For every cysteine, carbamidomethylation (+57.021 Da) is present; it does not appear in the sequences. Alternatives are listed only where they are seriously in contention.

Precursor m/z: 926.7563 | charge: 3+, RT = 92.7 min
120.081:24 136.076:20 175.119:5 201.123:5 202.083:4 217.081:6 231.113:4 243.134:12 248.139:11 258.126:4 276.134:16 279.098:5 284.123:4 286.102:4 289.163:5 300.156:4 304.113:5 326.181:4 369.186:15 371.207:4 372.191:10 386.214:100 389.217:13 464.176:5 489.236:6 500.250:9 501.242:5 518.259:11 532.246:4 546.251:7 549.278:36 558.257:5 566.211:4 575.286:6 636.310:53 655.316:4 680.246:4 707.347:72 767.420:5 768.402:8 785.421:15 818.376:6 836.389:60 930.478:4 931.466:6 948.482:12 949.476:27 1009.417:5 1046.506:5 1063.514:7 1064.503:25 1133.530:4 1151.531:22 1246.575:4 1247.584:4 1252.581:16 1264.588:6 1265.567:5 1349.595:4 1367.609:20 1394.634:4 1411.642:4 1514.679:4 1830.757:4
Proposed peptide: QFLEGPLYDSNFDTSDLEASYPGGR [very strong]
Modifications: none
Monoisotopic mass: 2777.2457 Da
Precursor mass error: +0.5 ppm
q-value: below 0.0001
Source protein: Sushi domain-containing protein (A0A8C4NNZ1)
Observed mass: 2777.247 Da
Order not fixed by the main ion series: Q1-F2, P6-L7, S10-N11
Interpreted peaks: y1 (175.119); y3 (289.163); y4 (386.214); y5 (549.278); y6 (636.310); y7 (707.347); y8 (836.389); y9 (949.476); y10 (1064.503); y11 (1151.531); y12 (1252.581); y13 (1367.609); y14 (1514.679); y17 (1830.757); b2 (276.134); b3 (389.217); b4 (518.259); b5 (575.286); b7 (785.421); b8 (948.482); b9 (1063.514); b11 (1264.588); b12 (1411.642); y4-NH3 (369.186); y5-NH3 (532.246); y8-H2O (818.376); y13-H2O (1349.595); b2-H2O (258.126); b3-H2O (371.207); b3-NH3 (372.191); b4-H2O (500.250); b5-NH3 (558.257); b6-NH3 (655.316); b7-NH3 (768.402); b8-H2O (930.478); b8-NH3 (931.466); b10-NH3 (1133.530); b11-H2O (1246.575); b12-NH3 (1394.634); a2 (248.139); internal SN (202.083); internal DT (217.081); internal LE (243.134); internal YD (279.098); internal EGP (284.123); internal DTS-H2O (286.102); internal LEG (300.156); internal DTS (304.113); internal DSNF (464.176); internal PLYD (489.236); Imm-F (120.081); Imm-Y (136.076); b11-H2O 13C (1247.584)

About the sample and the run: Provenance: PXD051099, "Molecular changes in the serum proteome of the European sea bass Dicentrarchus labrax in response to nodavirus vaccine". The sample was obtained from Dicentrarchus labrax. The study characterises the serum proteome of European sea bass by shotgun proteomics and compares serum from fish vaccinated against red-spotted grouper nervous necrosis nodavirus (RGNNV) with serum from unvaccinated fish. Experimental condition: material: blood serum. Protease used: trypsin. Recorded on Orbitrap Exploris 480.